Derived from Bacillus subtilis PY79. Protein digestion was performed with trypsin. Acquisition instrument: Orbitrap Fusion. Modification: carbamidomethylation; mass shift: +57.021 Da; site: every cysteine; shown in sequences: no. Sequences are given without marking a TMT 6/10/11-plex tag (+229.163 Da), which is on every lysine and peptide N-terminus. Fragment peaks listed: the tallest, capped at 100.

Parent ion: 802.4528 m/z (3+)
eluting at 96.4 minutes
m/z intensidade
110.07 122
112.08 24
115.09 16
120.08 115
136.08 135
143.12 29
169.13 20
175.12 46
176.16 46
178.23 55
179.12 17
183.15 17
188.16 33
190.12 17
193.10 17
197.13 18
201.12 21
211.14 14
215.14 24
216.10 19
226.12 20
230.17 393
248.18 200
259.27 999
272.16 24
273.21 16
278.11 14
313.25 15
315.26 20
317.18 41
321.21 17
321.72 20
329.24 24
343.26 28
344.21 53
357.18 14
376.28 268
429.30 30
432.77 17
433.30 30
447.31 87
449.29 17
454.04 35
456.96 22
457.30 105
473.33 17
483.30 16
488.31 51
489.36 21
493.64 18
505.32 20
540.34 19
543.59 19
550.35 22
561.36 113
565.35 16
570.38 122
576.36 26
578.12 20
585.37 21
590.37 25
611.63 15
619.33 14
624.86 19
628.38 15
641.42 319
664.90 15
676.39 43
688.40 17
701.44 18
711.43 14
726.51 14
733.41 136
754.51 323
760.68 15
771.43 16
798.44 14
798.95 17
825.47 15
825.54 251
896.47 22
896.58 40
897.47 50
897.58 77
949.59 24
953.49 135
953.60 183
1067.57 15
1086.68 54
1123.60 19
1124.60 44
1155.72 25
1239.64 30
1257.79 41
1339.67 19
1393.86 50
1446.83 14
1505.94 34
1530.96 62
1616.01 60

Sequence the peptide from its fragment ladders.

The precursor, m/z 802.4528 with charge state 3+, has neutral mass 2404.337 Da.

y series (read from the C-terminus; start 19.018, water plus a proton):
y1 376.28: +357.26 = K(+229.16)
y2 447.31: +71.03 = A
y3 561.36: +114.05 = N
y4 676.39: +115.03 = D
y5 733.41: +57.02 = G
y6 896.47: +163.06 = Y
y7 953.49: +57.02 = G
y9 1123.60: +170.11 = tentatively A + V, or G + L/I, order unknown
y11 1339.67: +216.07 = tentatively D + T, or E + S, order unknown
Gap from the last y ion to MH+: 1065.67 = residues left unassigned

With a proton (1.007) as the starting point, the b ladder from the N-terminus reads:
b1 344.21: +343.20 = N with the terminal +229.16
b2 457.30: +113.09 = L/I
b3 570.38: +113.08 = L/I
b4 641.42: +71.04 = A
b5 754.51: +113.09 = L/I
b6 825.54: +71.03 = A
b7 896.58: +71.04 = A
b8 953.60: +57.02 = G

From b 953.60, y 1339.67 and the neutral mass: 113.08 = L/I

Sequence with mass gaps: NLLALAAGL<216.07><170.11>GYGDNAK. Mass does not tell L from I, so L stands for either.

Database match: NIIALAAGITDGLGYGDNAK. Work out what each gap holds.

TD weighs 216.075, for the gap of 216.07.
GL weighs 170.106, for the gap of 170.11.
Calculated mass 2404.337 Da; observed 2404.337 Da.

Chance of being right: 99%
Peak assignments:
136.08: imm Y
230.17: tag ion
272.16: GIT internal
278.11: GYG internal
344.21: b1
376.28: y1
429.30: a2
447.31: y2
457.30: b2
561.36: y3
570.38: b3
641.42: b4
676.39: y4
726.51: a5
733.41: y5
754.51: b5
825.54: b6
896.47: y6
896.58: b7
953.49: y7
953.60: b8
1123.60: y9
1339.67: y11